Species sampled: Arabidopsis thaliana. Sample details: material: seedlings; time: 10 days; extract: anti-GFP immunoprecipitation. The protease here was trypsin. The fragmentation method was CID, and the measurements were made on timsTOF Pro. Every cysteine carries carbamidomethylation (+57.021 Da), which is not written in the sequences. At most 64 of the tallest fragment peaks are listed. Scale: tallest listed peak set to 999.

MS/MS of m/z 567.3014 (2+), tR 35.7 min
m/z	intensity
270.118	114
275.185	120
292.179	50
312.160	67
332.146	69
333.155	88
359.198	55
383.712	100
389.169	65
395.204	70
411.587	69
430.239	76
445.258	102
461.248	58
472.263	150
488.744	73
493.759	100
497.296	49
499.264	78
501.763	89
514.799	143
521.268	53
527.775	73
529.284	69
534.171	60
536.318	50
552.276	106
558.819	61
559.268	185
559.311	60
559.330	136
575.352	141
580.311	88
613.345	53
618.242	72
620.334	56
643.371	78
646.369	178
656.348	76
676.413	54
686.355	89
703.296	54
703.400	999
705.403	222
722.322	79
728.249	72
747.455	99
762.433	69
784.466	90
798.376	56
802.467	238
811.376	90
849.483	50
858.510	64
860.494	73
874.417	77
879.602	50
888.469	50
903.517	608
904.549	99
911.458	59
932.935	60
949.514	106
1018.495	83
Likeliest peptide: TETVGATLWR
ID confidence: 0.99
Mods: none
Elemental formula: C50H80N14O16
Theoretical neutral mass: 1132.5877 Da
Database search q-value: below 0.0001
Neutral mass: 1132.588 Da
Identified fragments:
646.369 y5+
703.400 y6+
802.467 y7+
903.517 y8+
332.146 b3+
559.268 b6+
686.355 y6-NH3+
784.466 y7-H2O+